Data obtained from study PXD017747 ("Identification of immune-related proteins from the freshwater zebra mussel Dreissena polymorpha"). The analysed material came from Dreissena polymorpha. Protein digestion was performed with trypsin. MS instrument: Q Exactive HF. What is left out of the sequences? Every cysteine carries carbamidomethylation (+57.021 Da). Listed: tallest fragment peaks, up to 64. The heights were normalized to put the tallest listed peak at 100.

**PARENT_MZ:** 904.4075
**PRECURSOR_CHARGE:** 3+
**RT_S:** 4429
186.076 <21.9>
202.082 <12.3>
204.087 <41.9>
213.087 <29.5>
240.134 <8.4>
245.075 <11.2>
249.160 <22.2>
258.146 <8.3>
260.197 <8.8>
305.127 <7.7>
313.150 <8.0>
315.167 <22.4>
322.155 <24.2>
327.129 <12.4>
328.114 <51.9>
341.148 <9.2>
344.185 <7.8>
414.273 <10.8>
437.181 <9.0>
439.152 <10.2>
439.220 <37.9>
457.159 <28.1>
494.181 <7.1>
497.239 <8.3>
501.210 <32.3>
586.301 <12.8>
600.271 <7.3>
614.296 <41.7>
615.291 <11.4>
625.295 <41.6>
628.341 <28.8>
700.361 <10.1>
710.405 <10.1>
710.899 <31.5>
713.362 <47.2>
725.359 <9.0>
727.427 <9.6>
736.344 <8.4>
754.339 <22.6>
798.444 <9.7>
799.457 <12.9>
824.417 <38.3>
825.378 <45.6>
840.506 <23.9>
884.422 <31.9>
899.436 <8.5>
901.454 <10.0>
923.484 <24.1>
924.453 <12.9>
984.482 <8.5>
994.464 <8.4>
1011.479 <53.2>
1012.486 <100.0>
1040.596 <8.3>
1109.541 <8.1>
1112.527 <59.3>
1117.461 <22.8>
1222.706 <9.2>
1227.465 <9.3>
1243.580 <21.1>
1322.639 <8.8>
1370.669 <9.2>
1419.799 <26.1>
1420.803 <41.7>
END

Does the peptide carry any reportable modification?
No.

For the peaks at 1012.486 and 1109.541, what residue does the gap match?
A difference of 97.055 is observed; it matches proline (P), residue mass 97.053.

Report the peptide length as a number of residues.
Peptide length = 23 residues.

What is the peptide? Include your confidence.
FTDHIVGNQPDDEMTSVAEWYEK (0.90)

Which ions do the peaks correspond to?
213.087 (internal PD) | 245.075 (internal DE) | 258.146 (y2-H2O) | 313.150 (y4++) | 328.114 (internal PDD) | 341.148 (internal QPD) | 439.220 (y3) | 457.159 (internal PDDE) | 497.239 (y8-H2O++) | 501.210 (b4) | 586.301 (a5) | 614.296 (b5) | 625.295 (y4) | 713.362 (b6) | 754.339 (y5) | 825.378 (y6) | 884.422 (b8) | 924.453 (y7) | 994.464 (b9-H2O) | 1011.479 (y8) | 1012.486 (b9) | 1109.541 (b10) | 1112.527 (y9) | 1243.580 (y10)

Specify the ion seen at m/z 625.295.
m/z 625.295 is labelled y4, which refers to the last 4 residues (WYEK), charge 1+.